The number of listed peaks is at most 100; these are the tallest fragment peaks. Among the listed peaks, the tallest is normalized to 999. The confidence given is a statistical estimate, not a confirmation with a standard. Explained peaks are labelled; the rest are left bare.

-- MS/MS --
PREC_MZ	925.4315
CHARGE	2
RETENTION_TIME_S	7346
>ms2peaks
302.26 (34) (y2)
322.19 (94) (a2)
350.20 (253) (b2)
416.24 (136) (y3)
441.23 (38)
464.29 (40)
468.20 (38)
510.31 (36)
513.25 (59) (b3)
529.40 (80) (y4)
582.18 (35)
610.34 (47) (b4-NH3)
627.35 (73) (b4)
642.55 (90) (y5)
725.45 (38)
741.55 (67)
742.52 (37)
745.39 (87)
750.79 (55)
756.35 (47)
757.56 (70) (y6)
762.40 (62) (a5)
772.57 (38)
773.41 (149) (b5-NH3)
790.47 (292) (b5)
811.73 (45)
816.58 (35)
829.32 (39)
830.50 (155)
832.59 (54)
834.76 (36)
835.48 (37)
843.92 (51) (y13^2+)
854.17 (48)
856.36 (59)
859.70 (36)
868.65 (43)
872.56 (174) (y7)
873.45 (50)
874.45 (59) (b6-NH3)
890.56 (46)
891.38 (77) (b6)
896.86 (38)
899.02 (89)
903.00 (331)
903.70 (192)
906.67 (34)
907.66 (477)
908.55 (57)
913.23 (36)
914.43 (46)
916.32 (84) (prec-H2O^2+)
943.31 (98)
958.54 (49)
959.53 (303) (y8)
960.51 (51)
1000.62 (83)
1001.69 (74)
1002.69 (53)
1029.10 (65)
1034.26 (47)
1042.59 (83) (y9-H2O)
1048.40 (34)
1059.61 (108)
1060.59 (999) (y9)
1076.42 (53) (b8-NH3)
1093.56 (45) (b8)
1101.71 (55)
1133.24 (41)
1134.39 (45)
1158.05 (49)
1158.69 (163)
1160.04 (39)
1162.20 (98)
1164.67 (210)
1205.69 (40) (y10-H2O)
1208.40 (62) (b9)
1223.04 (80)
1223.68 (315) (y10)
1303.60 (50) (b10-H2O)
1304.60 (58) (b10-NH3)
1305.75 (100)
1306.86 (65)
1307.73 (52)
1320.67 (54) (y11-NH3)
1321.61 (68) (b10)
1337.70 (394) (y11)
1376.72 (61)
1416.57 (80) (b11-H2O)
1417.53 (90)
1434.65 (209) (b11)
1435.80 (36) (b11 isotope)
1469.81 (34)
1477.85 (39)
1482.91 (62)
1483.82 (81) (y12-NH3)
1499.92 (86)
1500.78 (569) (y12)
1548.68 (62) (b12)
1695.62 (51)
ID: YWYNYTSDDLINFK(+8.01)
How sure: 99%
Close rivals: nothing close
Mods: a heavy SILAC label on K14; Calculated monoisotopic mass: 1848.8450 Da; Precursor error: +1.9 ppm; Cleavages seen: 12 of 13; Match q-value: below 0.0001; Species: Staphylococcus aureus

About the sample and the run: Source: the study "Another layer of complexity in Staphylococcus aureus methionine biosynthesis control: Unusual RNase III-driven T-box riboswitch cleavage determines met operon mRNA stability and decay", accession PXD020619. Organism of origin: Staphylococcus aureus subsp. aureus str. Newman. Peptides were generated by digestion with trypsin. Dissociation method: CID. Fragment m/z values are accurate only to about 0.5.